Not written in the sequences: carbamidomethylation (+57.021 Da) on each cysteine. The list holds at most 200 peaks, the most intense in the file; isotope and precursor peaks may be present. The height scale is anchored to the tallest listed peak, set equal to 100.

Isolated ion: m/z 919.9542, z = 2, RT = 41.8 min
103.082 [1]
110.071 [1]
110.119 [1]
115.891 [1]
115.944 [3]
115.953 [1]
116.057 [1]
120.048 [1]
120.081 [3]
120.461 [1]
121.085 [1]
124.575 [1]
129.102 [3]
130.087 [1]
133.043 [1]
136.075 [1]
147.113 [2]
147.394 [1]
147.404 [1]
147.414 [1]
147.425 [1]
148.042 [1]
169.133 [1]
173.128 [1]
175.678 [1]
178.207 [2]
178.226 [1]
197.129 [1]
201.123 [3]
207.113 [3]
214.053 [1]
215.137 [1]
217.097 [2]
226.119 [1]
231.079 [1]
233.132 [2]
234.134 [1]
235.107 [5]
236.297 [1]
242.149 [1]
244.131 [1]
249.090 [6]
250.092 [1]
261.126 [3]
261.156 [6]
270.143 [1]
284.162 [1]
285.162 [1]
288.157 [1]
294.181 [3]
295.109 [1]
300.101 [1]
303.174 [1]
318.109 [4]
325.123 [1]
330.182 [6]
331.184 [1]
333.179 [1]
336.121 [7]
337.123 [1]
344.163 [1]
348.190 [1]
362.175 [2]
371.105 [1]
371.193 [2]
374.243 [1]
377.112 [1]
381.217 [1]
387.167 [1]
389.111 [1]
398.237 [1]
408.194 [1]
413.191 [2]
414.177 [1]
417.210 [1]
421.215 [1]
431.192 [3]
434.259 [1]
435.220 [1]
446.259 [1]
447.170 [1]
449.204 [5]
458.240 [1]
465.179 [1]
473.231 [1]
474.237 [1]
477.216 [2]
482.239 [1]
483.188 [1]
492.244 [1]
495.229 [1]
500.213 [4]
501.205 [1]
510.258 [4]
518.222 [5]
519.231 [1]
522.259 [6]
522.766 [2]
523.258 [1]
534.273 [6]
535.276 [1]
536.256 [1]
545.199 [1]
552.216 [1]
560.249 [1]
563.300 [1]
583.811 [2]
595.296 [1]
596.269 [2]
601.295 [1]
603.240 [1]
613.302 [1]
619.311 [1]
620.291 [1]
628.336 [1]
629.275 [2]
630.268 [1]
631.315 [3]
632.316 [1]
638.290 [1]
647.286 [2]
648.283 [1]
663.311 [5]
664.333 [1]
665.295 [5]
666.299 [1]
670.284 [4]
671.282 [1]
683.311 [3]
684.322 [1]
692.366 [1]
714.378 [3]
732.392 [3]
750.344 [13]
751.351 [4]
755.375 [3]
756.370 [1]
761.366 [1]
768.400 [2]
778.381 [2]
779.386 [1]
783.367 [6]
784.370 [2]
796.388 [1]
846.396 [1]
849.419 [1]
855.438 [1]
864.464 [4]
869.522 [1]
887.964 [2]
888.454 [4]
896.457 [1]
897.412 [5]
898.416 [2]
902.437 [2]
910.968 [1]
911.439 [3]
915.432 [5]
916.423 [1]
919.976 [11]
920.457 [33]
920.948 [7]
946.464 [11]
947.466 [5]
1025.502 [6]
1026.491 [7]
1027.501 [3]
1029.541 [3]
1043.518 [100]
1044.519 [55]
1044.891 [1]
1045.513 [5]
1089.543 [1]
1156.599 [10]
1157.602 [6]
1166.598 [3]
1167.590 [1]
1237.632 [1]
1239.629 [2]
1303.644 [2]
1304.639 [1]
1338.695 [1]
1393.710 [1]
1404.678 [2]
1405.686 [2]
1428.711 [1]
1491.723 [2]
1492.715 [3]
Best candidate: FSISTM[Oxidation]LPPVSECINK
Match confidence: 0.99
PTMs: oxidation on M6
Precursor mass error: -0.8 ppm
Explained intensity: 68%
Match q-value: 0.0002
Observed mass: 1837.894 Da
Fragment assignments:
mz,ion
147.113,y1
261.156,y2
374.243,y3
534.273,y4
663.311,y5
750.344,y6
849.419,y7
946.464,y8
1043.518,y9
522.259,y9^2
1156.599,y10
1303.644,y11
1404.678,y12
1491.723,y13
235.107,b2
348.190,b3
435.220,b4
683.311,b6
796.388,b7
1089.543,b10
129.102,y1-H2O
130.087,y1-NH3
244.131,y2-NH3
1025.502,y9-H2O
1026.491,y9-NH3
1239.629,y11-CH4SO
217.097,b2-H2O
330.182,b3-H2O
417.210,b4-H2O
619.311,b6-CH4SO
665.295,b6-H2O
732.392,b7-CH4SO
778.381,b7-H2O
207.113,a2
768.400,a7
887.964,precursor-CH4SO^2
910.968,precursor-H2O^2
911.439,precursor-NH3^2
169.133,int. PV-CO
173.128,int. SI-CO
197.129,int. PV
201.123,int. SI
231.079,int. TM[Oxidation]-H2O
233.132,int. M[Oxidation]L-CO
249.090,int. TM[Oxidation]
261.126,int. M[Oxidation]L
270.143,int. SIS-H2O
284.162,int. PVS
288.157,int. SIS
294.181,int. PPV
318.109,int. STM[Oxidation]-H2O
336.121,int. STM[Oxidation]
344.163,int. TM[Oxidation]L-H2O
362.175,int. TM[Oxidation]L
377.112,int. SEC
381.217,int. PPVS
449.204,int. ISTM[Oxidation]
510.258,int. PPVSE
670.284,int. PPVSEC
120.081,immonium F
133.043,immonium C(cam)
121.085,immonium F 13C
234.134,int. M[Oxidation]L-CO 13C
250.092,int. TM[Oxidation] 13C
331.184,b3-H2O 13C
337.123,int. STM[Oxidation] 13C
522.766,y9^2 13C
535.276,y4 13C
666.299,b6-H2O 13C
671.282,int. PPVSEC 13C
684.322,b6 13C
751.351,y6 13C
779.386,b7-H2O 13C
888.454,precursor-CH4SO^2 13C
947.466,y8 13C
1027.501,y9-NH3 13C
1044.519,y9 13C
1045.513,y9 13C2
1157.602,y10 13C
1304.639,y11 13C
1405.686,y12 13C
1492.715,y13 13C

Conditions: Sample details: run type: standard; material: synthetic tryptic peptide pool. The fragmentation method was HCD, and the measurements were made on Orbitrap Fusion ETD. Origin: chemical peptide synthesis.